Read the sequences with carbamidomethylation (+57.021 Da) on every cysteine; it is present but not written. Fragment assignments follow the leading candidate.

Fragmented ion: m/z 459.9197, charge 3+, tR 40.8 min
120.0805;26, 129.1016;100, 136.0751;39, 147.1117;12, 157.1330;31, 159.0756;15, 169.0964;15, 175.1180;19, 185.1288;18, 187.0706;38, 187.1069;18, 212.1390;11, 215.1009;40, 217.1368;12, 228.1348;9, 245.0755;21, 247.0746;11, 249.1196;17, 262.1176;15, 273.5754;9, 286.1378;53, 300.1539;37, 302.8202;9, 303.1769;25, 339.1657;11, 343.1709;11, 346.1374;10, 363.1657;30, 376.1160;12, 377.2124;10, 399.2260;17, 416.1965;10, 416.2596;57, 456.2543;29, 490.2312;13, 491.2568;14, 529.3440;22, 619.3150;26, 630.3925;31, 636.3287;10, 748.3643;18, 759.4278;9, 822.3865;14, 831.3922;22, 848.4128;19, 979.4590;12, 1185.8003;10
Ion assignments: Imm-Y at 136.0751 | y1 at 175.1180 | y2 at 303.1769 | b3 at 343.1709 | b7-H2O^2+ at 416.1965 | y3 at 416.2596 | b4 at 456.2543 | y4 at 529.3440 | b5 at 619.3150 | y5 at 630.3925 | b6 at 748.3643 | y6 at 759.4278 | b7-H2O at 831.3922
Sequence: ARDLYETLLQR
Probability correct: 0.99
Precursor mass error: -2.9 ppm
Share of listed intensity explained: 31%
Backbone bonds with an ion: 8 of 10
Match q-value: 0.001
Protein match: Pre-mRNA-splicing factor Syf1/CRNKL1-like C-terminal HAT-repeats domain-containing protein (syf-3, A9D4S6)
Protein's organism: Caenorhabditis elegans
Precursor neutral mass: 1376.737 Da
Stretches of unproven order: A1-D3

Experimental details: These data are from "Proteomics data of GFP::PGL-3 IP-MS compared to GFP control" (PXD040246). The sample was prepared from Caenorhabditis elegans. Sample details: material: embryos; treatment: heat stress (26 °C); extract: GFP-Trap immunoprecipitation. The protease here was trypsin. Tandem mass spectra were obtained on Orbitrap Exploris 480 by means of HCD fragmentation.